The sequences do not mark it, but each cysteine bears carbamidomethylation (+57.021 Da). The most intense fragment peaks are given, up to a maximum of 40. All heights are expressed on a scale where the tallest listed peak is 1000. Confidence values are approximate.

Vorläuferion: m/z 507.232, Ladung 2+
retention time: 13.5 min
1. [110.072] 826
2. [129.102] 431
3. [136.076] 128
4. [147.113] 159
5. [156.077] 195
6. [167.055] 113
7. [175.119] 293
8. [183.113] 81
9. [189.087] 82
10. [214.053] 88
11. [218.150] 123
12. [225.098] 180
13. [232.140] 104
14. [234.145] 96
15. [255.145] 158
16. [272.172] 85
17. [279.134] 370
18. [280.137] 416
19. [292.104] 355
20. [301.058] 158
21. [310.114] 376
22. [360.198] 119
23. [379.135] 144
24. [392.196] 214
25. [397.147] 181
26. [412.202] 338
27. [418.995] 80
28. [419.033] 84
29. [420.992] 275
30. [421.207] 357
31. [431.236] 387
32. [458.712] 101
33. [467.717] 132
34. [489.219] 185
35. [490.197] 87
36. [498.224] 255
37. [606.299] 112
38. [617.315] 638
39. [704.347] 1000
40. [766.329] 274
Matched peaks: y1+ +R at 175.119, y2+ +G at 232.140, y3+ +Q at 360.198, y4+ +A at 431.236, y5+ +W at 617.315, y6+ +S at 704.347, y7++ +H at 421.207, b3+ +GDH at 310.114, b4+ +S at 397.147, y7-H2O++ at 412.202, b3-H2O+ at 292.104, b4-H2O+ at 379.135, prec-H2O++ at 498.224, int. HS at 225.098, immonium H at 110.072
Call: GDHSWAQGR
Chance of being right: 99%
Chemical formula: C42H60N16O14; Cleavages seen: 7 of 8; Order not fixed by the main ion series: G1-D2

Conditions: The material is from Phaffia rhodozyma. Experimental condition: strain: CBS 6938; material: cells; time: 12 h culture; extract: K-ε-GG ubiquitin remnant peptide enrichment. Protein cleavage by trypsin. Fragment spectra were generated by HCD and measured on Q Exactive HF-X.